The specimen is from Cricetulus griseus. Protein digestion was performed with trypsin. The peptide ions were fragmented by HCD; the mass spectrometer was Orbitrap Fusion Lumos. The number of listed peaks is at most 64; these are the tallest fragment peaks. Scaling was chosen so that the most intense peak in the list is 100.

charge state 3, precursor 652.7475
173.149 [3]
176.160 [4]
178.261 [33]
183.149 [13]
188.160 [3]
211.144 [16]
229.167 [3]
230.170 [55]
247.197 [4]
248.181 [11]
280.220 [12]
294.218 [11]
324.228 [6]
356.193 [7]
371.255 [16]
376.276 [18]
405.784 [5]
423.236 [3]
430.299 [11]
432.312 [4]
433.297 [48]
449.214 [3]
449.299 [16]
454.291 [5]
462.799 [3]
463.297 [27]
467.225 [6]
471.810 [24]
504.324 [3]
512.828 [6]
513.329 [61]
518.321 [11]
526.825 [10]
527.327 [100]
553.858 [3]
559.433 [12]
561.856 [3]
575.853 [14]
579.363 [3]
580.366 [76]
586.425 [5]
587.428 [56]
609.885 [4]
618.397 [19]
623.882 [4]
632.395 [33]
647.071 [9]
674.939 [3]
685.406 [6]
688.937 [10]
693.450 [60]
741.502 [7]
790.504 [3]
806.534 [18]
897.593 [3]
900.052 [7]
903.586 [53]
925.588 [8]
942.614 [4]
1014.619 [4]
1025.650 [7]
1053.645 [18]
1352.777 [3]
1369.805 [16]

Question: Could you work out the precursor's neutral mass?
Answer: 1955.221 Da, found by subtracting 1.00728 from the m/z and multiplying the difference by 3.

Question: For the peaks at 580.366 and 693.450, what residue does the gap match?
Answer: Difference 113.084, in line with leucine or isoleucine (L/I) (residue mass 113.084).

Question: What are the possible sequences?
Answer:
1. [+229.1629]-K[+229.1629]PGPSQPLLFGK[+229.1629] (99%)

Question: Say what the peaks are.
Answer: 183.149: int PL-CO, 211.144: int PL, 230.170: tag ion, 294.218: b1^2, 324.228: int PLL, 371.255: b3^2, 376.276: y1, 433.297: y2, 454.291: b5-H2O^2, 463.297: b5^2, 467.225: int PGPSQ, 518.321: b6-H2O^2, 527.327: b6^2, 559.433: a1, 575.853: b7^2, 580.366: y3, 587.428: b1, 623.882: b8-NH3^2, 632.395: b8^2, 647.071: precursor-NH3^3, 685.406: y11^2, 688.937: b9^2, 693.450: y4, 741.502: b3, 806.534: y5, 897.593: a5, 903.586: y6, 925.588: b5, 1014.619: y7-NH3, 1025.650: a6, 1053.645: b6, 1352.777: y11-NH3, 1369.805: y11

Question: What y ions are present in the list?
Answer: y1, y2, y3, y4, y5, y6 and y11.

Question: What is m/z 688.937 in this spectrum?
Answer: The ion b9^2 accounts for m/z 688.937: the first 9 residues (KPGPSQPLL), charge 2+.